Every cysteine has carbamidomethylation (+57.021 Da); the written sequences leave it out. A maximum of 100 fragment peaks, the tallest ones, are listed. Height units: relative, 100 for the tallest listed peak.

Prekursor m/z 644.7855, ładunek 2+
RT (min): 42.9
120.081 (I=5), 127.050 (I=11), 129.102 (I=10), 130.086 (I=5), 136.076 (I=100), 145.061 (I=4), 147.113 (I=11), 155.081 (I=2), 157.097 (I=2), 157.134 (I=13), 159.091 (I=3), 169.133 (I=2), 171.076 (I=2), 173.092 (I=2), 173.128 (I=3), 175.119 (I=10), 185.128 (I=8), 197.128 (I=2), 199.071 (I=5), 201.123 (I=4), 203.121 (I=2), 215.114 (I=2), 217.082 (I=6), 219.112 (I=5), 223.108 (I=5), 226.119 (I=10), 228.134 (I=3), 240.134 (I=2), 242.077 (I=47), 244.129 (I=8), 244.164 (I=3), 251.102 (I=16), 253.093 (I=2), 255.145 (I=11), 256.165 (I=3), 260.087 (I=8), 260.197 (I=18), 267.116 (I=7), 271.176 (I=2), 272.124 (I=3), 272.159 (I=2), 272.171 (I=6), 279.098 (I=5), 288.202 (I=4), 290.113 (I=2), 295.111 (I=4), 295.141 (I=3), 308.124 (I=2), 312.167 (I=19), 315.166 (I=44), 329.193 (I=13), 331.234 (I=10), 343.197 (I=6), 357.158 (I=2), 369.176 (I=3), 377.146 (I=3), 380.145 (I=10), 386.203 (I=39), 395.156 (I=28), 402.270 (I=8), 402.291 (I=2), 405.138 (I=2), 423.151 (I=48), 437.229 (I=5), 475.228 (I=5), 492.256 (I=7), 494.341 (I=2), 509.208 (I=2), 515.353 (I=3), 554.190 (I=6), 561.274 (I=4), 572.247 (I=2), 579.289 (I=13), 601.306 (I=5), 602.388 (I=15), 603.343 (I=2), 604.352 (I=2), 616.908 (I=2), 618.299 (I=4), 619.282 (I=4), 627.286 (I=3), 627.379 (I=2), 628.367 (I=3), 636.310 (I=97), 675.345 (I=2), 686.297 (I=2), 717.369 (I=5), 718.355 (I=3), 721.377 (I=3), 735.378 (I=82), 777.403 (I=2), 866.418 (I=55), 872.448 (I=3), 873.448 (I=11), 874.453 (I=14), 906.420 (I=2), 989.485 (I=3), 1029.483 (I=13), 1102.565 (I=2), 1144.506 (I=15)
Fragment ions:
  129.102 internal-VG-CO
  136.076 Y immonium
  145.061 b1
  155.081 internal-GP
  157.097 internal-VG
  175.119 y1
  223.108 internal-SY-CO
  226.119 internal-VGS-H2O
  242.077 b2-H2O
  244.129 internal-VGS
  251.102 internal-SY
  255.145 y2-NH3
  260.087 b2
  267.116 internal-YM-CO
  272.171 y2
  279.098 internal-DY
  290.113 internal-GSY-H2O
  295.111 internal-YM
  308.124 internal-GSY
  312.167 y3-NH3
  329.193 y3
  395.156 a3
  405.138 b3-H2O
  423.151 b3
  475.228 y4-NH3
  492.256 y4
  509.208 internal-DYMV
  554.190 b4
  561.274 y5-H2O
  579.289 y5
  618.299 y6-H2O
  619.282 y6-NH3
  636.310 y6
  717.369 y7-H2O
  718.355 y7-NH3
  735.378 y7
  866.418 y8
  1029.483 y9
  1144.506 y10
Rank 1: [+43.0058]-TDYMVGSYGPR
Match confidence: 99%
Modified residues: carbamylation on the N-terminus
Formula: C55H81N15O19S
Source protein: Rho GDP-dissociation inhibitor 1 (ARHGDIA, P52565)
Measured neutral mass: 1287.556 Da

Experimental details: The sample was taken from Homo sapiens. Recorded for this sample: clinical group: histologically normal; time: adult; material: monocytes; extract: basic reversed-phase peptide fractionation; method: basic reversed-phase fractionation, LTQ Orbitrap Elite; fraction: 17. enzyme=trypsin. Peptide fragmentation: HCD.